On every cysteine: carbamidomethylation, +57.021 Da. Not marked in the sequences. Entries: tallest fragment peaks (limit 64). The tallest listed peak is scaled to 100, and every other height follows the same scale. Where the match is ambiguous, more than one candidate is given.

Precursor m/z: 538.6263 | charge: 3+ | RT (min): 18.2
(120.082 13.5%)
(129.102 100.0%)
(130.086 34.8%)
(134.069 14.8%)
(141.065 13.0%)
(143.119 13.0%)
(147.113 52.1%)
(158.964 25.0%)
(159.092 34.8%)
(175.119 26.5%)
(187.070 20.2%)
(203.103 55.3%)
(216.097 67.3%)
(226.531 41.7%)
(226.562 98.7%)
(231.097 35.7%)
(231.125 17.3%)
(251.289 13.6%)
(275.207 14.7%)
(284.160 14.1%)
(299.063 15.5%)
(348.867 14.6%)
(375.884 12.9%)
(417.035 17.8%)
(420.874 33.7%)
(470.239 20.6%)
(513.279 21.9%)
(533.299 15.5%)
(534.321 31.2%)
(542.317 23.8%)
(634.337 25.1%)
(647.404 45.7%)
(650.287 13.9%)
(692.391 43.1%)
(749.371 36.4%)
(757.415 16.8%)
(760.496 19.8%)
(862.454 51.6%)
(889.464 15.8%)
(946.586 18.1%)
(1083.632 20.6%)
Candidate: TEDGKHWIITGTKK (high, 99%)
PTMs: none | Elemental formula: C72H116N20O22 | Theoretical neutral mass: 1612.8573 Da | Precursor mass error: -0.1 ppm | Precursor neutral mass: 1612.857 Da
Peak labels:
(120.082 13.5%) "unassigned"
(129.102 100.0%) "y1-H2O"
(130.086 34.8%) "y1-NH3"
(134.069 14.8%) "unassigned"
(141.065 13.0%) "unassigned"
(143.119 13.0%) "unassigned"
(147.113 52.1%) "y1"
(158.964 25.0%) "unassigned"
(159.092 34.8%) "W immonium"
(175.119 26.5%) "unassigned"
(187.070 20.2%) "unassigned"
(203.103 55.3%) "a2"
(216.097 67.3%) "unassigned"
(226.531 41.7%) "unassigned"
(226.562 98.7%) "unassigned"
(231.097 35.7%) "b2"
(231.125 17.3%) "unassigned"
(251.289 13.6%) "unassigned"
(275.207 14.7%) "y2"
(284.160 14.1%) "unassigned"
(299.063 15.5%) "unassigned"
(348.867 14.6%) "unassigned"
(375.884 12.9%) "unassigned"
(417.035 17.8%) "unassigned"
(420.874 33.7%) "unassigned"
(470.239 20.6%) "unassigned"
(513.279 21.9%) "unassigned"
(533.299 15.5%) "unassigned"
(534.321 31.2%) "y5"
(542.317 23.8%) "y9++"
(634.337 25.1%) "unassigned"
(647.404 45.7%) "y6"
(650.287 13.9%) "b6-H2O"
(692.391 43.1%) "y12++"
(749.371 36.4%) "unassigned"
(757.415 16.8%) "unassigned"
(760.496 19.8%) "y7"
(862.454 51.6%) "unassigned"
(889.464 15.8%) "unassigned"
(946.586 18.1%) "y8"
(1083.632 20.6%) "y9"

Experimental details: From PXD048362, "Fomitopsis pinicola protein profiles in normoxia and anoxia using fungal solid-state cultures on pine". The sample material stems from Fomitopsis pinicola. Digestion of the proteins employed trypsin. Run on Orbitrap Exploris 480.